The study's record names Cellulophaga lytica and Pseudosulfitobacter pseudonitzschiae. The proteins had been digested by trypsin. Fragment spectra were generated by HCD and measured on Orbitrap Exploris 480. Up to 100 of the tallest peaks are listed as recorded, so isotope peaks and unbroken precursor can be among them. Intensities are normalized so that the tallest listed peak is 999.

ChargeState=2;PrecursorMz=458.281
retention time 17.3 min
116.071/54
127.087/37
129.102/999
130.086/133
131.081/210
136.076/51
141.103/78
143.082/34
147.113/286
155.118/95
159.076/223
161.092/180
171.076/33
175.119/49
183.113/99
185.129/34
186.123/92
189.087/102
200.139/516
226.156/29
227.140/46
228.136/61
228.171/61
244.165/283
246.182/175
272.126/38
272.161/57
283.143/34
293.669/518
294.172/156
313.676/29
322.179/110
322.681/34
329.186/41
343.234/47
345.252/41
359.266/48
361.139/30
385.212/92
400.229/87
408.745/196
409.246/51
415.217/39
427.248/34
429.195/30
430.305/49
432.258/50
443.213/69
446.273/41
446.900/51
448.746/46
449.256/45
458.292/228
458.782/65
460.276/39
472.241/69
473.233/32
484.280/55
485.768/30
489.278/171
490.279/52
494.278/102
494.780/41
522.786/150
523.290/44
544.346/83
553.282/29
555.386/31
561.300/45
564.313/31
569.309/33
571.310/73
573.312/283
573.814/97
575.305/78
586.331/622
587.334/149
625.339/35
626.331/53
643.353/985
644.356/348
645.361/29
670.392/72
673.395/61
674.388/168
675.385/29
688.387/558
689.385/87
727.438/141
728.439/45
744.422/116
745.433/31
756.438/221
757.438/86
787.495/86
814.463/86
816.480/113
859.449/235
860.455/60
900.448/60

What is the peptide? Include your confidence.
VKLDDVVK
Reliability: very strong

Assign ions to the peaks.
[(129.102, "y1-H2O"), (130.086, "y1-NH3"), (147.113, "y1"), (228.171, "b2"), (246.182, "y2"), (345.252, "y3"), (400.229, "y7-NH3 2+"), (408.745, "y7 2+"), (409.246, "y7 2+ isotope"), (460.276, "y4"), (571.310, "b5"), (575.305, "y5"), (688.387, "y6"), (689.385, "y6 isotope"), (816.480, "y7")]
Another precursor seems to contribute: NITGKDAENALVK, 3+, precursor 458.25. Ions: b2 228.136, y3 359.266, y4 430.305, y5 544.346, y7 744.422, y8 859.449